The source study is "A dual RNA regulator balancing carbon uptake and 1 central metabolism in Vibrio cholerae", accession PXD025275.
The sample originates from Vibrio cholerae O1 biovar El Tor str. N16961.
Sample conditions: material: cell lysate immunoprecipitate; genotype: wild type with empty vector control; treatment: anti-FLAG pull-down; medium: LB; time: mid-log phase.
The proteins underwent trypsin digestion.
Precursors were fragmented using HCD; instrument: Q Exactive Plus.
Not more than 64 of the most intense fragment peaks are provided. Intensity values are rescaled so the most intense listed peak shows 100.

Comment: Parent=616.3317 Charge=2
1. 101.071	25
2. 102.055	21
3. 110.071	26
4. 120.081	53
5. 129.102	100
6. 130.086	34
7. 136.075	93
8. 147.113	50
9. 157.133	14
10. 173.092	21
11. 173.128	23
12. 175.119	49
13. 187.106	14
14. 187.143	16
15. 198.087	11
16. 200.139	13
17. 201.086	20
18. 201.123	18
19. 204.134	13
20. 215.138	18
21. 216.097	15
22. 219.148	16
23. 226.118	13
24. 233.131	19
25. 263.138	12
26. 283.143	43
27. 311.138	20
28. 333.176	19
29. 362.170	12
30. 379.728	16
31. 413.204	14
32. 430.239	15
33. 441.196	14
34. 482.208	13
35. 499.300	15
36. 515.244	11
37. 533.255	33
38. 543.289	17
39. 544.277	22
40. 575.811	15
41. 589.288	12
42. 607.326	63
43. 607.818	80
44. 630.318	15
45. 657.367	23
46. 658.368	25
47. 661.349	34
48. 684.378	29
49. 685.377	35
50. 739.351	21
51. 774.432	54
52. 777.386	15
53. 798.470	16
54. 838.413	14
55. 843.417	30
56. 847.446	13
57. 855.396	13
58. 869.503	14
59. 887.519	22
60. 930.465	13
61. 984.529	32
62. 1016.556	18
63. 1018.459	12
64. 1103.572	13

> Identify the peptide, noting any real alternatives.
QSEILKAEGEK 0.99

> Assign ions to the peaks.
a1 101.071 | immonium E 102.055 | y1-H2O 129.102 | y1-NH3 130.086 | y1 147.113 | b2-H2O 198.087 | b2 216.097 | y3 333.176 | b4-NH3 441.196 | y5-H2O 515.244 | y5 533.255 | y10-H2O++ 543.289 | parent-H2O++ 607.326 | parent-NH3++ 607.818 | y6 661.349 | y7 774.432 | y8-H2O 869.503 | y8 887.519 | y9 1016.556

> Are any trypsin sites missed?
The count is 1, after K6.

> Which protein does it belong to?
Protein QmcA (VC_0976, Q9KTC6), residues 209 to 219.

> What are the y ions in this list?
y1, y3, y5, y6, y7, y8 and y9.